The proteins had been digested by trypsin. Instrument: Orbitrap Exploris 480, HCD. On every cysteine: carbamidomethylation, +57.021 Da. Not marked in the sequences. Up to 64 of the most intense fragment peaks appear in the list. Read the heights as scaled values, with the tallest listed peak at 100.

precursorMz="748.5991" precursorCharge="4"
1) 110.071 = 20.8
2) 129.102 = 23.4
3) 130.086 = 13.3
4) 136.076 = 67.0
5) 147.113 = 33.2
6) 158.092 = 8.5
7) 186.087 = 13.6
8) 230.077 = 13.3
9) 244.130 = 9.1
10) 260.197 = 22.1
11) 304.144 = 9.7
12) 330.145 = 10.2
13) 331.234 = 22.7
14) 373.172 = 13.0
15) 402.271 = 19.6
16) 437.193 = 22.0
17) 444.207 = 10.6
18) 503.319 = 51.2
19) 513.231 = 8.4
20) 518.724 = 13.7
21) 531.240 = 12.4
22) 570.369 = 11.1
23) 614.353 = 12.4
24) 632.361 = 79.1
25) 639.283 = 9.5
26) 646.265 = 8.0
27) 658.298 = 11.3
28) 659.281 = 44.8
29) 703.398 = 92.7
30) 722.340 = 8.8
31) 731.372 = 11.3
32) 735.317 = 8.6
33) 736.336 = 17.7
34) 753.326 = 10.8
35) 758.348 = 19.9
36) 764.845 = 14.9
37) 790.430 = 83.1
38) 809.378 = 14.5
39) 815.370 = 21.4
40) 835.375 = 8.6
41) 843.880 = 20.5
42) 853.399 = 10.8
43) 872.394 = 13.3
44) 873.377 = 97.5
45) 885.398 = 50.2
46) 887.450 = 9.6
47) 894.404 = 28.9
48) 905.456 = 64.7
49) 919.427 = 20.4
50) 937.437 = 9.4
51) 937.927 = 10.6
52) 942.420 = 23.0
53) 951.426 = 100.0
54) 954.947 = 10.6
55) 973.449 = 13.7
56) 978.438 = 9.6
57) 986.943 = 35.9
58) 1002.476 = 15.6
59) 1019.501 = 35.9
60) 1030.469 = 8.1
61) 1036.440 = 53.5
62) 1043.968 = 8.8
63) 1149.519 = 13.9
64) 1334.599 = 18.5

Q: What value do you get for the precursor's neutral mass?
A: 2990.367 Da [(m/z − 1.00728) × 4].

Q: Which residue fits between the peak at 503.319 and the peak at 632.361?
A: gap=129.042; residue=glutamate (E); residue mass=129.043

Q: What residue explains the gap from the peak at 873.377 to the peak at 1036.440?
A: For a gap of 163.063, the match is tyrosine (Y), with residue mass 163.063.

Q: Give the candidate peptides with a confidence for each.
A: M[+15.9949]RPEEVDYINAHGTGTNANDSAETAAIK, confident, 99%

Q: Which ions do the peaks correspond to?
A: 110.071 = immonium H, 129.102 = y1-H2O, 130.086 = y1-NH3, 136.076 = immonium Y, 147.113 = y1, 158.092 = int. NA-CO, 186.087 = int. NA, 230.077 = int. ND, 244.130 = int. TAA, 260.197 = y2, 304.144 = b2, 330.145 = b5^2, 331.234 = y3, 373.172 = int. AETA, 402.271 = y4, 437.193 = b7^2, 503.319 = y5, 518.724 = b8^2, 614.353 = y6-H2O, 632.361 = y6, 658.298 = b18^3, 659.281 = b5, 703.398 = y7, 736.336 = b12^2, 758.348 = b6, 764.845 = b13^2, 790.430 = y8, 809.378 = b7-CH4SO, 815.370 = b14^2, 843.880 = b15^2, 873.377 = b7, 885.398 = b16-H2O^2, 887.450 = y9-H2O, 894.404 = b16^2, 905.456 = y9, 942.420 = b17-H2O^2, 951.426 = b17^2, 978.438 = b18-NH3^2, 986.943 = b18^2, 1002.476 = y10-NH3, 1019.501 = y10, 1036.440 = b8, 1043.968 = b19^2, 1149.519 = b9, 1334.599 = b11

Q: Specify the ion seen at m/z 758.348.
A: That peak, m/z 758.348, is b6: the first 6 residues (MRPEEV), charge 1+.